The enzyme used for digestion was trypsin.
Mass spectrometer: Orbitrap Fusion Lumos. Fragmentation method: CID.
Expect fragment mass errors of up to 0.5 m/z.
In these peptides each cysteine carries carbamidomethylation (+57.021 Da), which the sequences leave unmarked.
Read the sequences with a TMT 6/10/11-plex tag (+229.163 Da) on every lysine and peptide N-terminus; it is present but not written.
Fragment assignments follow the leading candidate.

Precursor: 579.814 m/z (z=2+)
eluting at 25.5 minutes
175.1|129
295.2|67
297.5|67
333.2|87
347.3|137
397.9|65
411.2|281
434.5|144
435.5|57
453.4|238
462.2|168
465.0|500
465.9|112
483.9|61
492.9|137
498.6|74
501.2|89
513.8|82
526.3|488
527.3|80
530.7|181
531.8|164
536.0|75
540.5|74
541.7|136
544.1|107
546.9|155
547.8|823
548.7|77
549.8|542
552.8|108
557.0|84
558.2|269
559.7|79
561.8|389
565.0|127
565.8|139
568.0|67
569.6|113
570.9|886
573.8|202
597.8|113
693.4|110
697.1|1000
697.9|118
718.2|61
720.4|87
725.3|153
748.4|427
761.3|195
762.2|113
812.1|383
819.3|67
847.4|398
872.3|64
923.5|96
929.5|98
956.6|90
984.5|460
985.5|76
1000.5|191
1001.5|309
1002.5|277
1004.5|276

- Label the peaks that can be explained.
  175.1 [y1] | 411.2 [y3] | 725.3 [y6] | 872.3 [y7] | 748.4 [b5] | 847.4 [b6] | 984.5 [b7] | 492.9 [b7++] | 295.2 [y2-NH3] | 720.4 [a5] | 570.9 [precursor-H2O++] | 985.5 [b7 iso1]

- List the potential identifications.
  - GFGQEVHR (prob. 98%)

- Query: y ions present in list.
  y1, y3, y6 and y7.

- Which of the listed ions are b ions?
  b5, b6 and b7.

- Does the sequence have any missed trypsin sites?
  No, none.

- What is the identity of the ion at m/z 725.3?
  m/z 725.3 is labelled y6, which refers to the last 6 residues (GQEVHR), charge 1+.